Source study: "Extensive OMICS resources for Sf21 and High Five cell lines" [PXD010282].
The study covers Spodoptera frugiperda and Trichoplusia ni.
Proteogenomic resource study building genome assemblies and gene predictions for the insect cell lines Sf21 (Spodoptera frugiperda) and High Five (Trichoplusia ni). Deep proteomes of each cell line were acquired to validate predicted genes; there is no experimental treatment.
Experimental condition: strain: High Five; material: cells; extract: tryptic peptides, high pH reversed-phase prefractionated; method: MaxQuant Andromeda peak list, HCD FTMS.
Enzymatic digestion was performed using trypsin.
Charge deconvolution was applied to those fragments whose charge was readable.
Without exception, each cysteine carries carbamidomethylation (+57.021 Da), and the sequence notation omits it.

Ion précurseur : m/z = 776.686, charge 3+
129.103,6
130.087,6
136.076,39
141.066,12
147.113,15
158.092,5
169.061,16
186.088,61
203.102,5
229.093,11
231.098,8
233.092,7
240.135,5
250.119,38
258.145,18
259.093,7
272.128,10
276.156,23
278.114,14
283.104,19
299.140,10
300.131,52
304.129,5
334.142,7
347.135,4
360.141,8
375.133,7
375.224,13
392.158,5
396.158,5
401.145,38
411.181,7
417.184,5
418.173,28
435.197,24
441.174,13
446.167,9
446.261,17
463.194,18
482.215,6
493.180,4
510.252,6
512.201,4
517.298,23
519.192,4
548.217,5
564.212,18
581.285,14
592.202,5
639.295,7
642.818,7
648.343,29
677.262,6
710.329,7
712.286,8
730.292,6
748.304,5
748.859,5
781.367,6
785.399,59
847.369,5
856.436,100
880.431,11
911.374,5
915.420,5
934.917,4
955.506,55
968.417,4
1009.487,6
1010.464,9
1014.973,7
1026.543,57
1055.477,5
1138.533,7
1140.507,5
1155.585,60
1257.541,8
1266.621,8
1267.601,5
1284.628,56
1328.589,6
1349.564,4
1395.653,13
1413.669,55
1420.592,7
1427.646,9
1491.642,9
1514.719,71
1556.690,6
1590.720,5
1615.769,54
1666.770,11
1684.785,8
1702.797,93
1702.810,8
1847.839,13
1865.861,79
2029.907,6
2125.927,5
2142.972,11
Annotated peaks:
147.113: y1
276.156: y2
375.224: y3
446.261: y4
517.298: y5
648.343: y6
785.399: y7
856.436: y8
955.506: y9
1026.543: y10
1155.585: y11
1284.628: y12
642.818: y12^2
1413.669: y13
1514.719: y14
1615.769: y15
1702.797: y16
1865.861: y17
1014.973: y18^2
2142.972: y19
186.088: b2
300.131: b3
463.194: b4
129.103: y1-H2O
130.087: y1-NH3
258.145: y2-H2O
1266.621: y12-H2O
1267.601: y12-NH3
1395.653: y13-H2O
748.859: y14-H2O^2
1684.785: y16-H2O
1847.839: y17-H2O
2125.927: y19-NH3
169.061: b2-NH3
283.104: b3-NH3
446.167: b4-NH3
968.417: b18-H2O^2
158.092: a2
435.197: a4
203.102: int. TT
229.093: int. NN
231.098: int. TE
250.119: int. NY-CO
259.093: int. EE
278.114: int. NY
360.141: int. TEE
392.158: int. NNY
411.181: int. AHMA
136.076: imm Y
Sequences that fit:
#1 ANNYYSTTEEEAVAHMAAVEK | 0.99
PTMs: none
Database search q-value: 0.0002
Protein match: DnaJ homolog subfamily C member 2 (LOC113502036, A0A7E5WEU6)
Neutral mass: 2327.036 Da
Stretches of unproven order: A1-N2